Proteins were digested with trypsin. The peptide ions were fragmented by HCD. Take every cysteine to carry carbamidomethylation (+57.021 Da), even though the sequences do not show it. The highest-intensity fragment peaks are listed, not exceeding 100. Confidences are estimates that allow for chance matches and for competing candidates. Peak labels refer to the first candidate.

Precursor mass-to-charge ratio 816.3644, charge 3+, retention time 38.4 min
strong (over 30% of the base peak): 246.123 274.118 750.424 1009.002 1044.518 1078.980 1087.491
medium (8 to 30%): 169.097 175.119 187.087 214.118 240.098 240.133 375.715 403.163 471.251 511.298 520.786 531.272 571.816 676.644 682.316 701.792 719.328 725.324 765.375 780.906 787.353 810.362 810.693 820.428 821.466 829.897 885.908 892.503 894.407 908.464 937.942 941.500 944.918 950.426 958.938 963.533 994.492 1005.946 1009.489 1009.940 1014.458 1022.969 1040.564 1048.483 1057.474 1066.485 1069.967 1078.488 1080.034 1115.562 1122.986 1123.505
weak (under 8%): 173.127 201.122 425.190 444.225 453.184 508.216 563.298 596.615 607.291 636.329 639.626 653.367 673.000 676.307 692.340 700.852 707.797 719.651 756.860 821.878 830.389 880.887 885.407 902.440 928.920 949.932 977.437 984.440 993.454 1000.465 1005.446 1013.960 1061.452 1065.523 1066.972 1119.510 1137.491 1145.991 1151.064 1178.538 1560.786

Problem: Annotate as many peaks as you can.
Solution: 175.119 y1 +R, 531.272 y5, 444.225 y8++ +ARE, 571.816 y10++ +VR, 636.329 y11++ +E, 700.852 y12++ +E, 765.375 y13++ +E, 829.897 y14++ +E, 958.938 y16++ +EE, 1022.969 y17++ +Q, 682.316 y17+++, 1087.491 y18++ +E, 787.353 y19+++ +W, 274.118 b2 +SW, 403.163 b3 +E, 894.407 b14++, 563.298 y10-NH3++, 692.340 y12-NH3++, 756.860 y13-NH3++, 885.908 y15-NH3++, 949.932 y16-H2O++, 950.426 y16-NH3++, 1013.960 y17-H2O++, 1014.458 y17-NH3++, 1078.488 y18-H2O++, 1078.980 y18-NH3++, 246.123 a2, 810.362 parent-H2O+++, 810.693 parent-NH3+++

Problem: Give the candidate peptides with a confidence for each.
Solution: SWEQEEEEEEVRAREPGMAR
ID confidence: firm
Runners-up: none in contention